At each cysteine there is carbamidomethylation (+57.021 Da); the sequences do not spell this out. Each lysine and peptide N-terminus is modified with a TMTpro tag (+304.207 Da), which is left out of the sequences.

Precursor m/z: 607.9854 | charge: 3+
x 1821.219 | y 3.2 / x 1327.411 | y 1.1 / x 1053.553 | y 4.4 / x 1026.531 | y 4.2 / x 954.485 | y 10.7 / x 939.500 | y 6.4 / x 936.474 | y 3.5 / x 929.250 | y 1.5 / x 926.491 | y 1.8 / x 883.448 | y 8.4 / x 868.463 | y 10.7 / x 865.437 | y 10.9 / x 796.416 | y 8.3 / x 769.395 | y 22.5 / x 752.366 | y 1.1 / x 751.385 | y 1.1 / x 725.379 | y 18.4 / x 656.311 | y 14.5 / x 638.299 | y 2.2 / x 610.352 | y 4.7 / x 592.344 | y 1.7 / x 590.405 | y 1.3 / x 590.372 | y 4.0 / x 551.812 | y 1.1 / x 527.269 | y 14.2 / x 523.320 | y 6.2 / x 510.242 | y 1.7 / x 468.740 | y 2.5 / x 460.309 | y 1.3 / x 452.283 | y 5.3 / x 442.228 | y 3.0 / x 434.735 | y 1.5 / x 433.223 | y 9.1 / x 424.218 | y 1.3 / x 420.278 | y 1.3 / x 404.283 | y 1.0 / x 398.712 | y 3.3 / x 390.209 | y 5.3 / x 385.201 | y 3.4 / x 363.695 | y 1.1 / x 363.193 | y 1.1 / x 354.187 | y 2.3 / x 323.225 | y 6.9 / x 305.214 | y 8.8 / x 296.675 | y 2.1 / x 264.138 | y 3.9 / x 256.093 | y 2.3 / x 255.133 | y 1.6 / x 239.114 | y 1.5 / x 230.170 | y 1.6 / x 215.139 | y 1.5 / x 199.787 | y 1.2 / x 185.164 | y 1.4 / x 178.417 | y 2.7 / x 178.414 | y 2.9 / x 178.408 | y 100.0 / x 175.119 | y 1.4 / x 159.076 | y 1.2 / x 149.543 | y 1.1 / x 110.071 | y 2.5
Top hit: FASDASAVIEHTNR (0.99)
Mods: only the fixed ones
Calculated mass: 1820.9342 Da
Share of listed intensity explained: 54%
Bond coverage: 12 of 13
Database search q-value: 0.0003
Organism: Homo sapiens
Termini: one end was not made by the enzyme
Peaks accounted for:
x 1821.219 | y 3.2 | id ? / x 1327.411 | y 1.1 | id ? / x 1053.553 | y 4.4 | id b8+ / x 1026.531 | y 4.2 | id y9+ / x 954.485 | y 10.7 | id b7+ / x 939.500 | y 6.4 | id y8+ / x 936.474 | y 3.5 | id b7-H2O+ / x 929.250 | y 1.5 | id ? / x 926.491 | y 1.8 | id a7+ / x 883.448 | y 8.4 | id b6+ / x 868.463 | y 10.7 | id y7+ / x 865.437 | y 10.9 | id b6-H2O+ / x 796.416 | y 8.3 | id b5+ / x 769.395 | y 22.5 | id y6+ / x 752.366 | y 1.1 | id y6-NH3+ / x 751.385 | y 1.1 | id y6-H2O+ / x 725.379 | y 18.4 | id b4+ / x 656.311 | y 14.5 | id y5+ / x 638.299 | y 2.2 | id y5-H2O+ / x 610.352 | y 4.7 | id b3+ / x 592.344 | y 1.7 | id b3-H2O+ / x 590.405 | y 1.3 | id ? / x 590.372 | y 4.0 | id ? / x 551.812 | y 1.1 | id ? / x 527.269 | y 14.2 | id y4+ / x 523.320 | y 6.2 | id b2+ / x 510.242 | y 1.7 | id y4-NH3+ / x 468.740 | y 2.5 | id ? / x 460.309 | y 1.3 | id ? / x 452.283 | y 5.3 | id b1+ / x 442.228 | y 3.0 | id ? / x 434.735 | y 1.5 | id y7++ / x 433.223 | y 9.1 | id ? / x 424.218 | y 1.3 | id ? / x 420.278 | y 1.3 | id ? / x 404.283 | y 1.0 | id ? / x 398.712 | y 3.3 | id ? / x 390.209 | y 5.3 | id y3+ / x 385.201 | y 3.4 | id y6++ / x 363.695 | y 1.1 | id ? / x 363.193 | y 1.1 | id ? / x 354.187 | y 2.3 | id ? / x 323.225 | y 6.9 | id ? / x 305.214 | y 8.8 | id whole tag / x 296.675 | y 2.1 | id ? / x 264.138 | y 3.9 | id y4++ / x 256.093 | y 2.3 | id ? / x 255.133 | y 1.6 | id y4-H2O++ / x 239.114 | y 1.5 | id internal HT / x 230.170 | y 1.6 | id ? / x 215.139 | y 1.5 | id ? / x 199.787 | y 1.2 | id ? / x 185.164 | y 1.4 | id ? / x 178.417 | y 2.7 | id ? / x 178.414 | y 2.9 | id ? / x 178.408 | y 100.0 | id ? / x 175.119 | y 1.4 | id y1+ / x 159.076 | y 1.2 | id internal AS / x 149.543 | y 1.1 | id ? / x 110.071 | y 2.5 | id H immonium

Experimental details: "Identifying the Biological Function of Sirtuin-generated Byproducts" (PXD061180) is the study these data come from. Organism(s): Homo sapiens. Experimental condition: strain: HCT116; material: cell lysate; extract: soluble fraction after 48-58 °C heat gradient; multiplexed treatments: water control, O-acetyl-ADP-ribose, ADP-ribose, nicotinamide, NAD, AMP (1 mM each). The peptides result from digestion with trypsin. These are HCD spectra acquired on Orbitrap Fusion Lumos.